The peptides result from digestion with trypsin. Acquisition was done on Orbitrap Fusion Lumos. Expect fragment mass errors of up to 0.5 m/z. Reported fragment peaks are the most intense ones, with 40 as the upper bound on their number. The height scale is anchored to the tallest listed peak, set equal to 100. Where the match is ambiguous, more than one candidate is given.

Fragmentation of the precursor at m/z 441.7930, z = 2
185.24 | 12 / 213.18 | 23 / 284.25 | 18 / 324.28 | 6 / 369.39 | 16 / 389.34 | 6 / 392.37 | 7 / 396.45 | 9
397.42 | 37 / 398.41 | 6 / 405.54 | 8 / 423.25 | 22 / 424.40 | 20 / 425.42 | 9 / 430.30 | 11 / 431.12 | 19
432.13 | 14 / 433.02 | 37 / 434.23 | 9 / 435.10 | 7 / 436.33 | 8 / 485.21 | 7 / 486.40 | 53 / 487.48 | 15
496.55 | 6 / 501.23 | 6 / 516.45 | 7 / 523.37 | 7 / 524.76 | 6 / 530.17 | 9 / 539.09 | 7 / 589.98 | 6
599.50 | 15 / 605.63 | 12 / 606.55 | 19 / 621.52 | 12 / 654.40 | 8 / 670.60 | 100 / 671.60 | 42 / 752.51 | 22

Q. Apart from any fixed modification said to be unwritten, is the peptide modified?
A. Modifications to report: none.

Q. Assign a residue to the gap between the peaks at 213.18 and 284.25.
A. The distance between the peaks is 71.07, which fits the residue mass of alanine (A), 71.04.

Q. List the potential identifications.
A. VLALPLTR - confident

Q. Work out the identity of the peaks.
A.
m/z 389.34: y3 +LTR
m/z 486.40: y4 +P
m/z 599.50: y5 +L
m/z 670.60: y6 +A
m/z 392.37: y7++ +L
m/z 213.18: b2 +VL
m/z 284.25: b3 +A
m/z 397.42: b4 +L
m/z 185.24: a2
m/z 369.39: a4
m/z 433.02: prec-H2O++
m/z 398.41: b4 M+1
m/z 487.48: y4 M+1
m/z 671.60: y6 M+1

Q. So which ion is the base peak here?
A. The peak at m/z 670.60 comes from y6, that is, the last 6 residues (ALPLTR), charge 1+.

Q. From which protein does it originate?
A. Lon protease homolog (SELMODRAFT_30423, D8QXF0), residues 25 to 32; it is shared, with other genes numbering 1.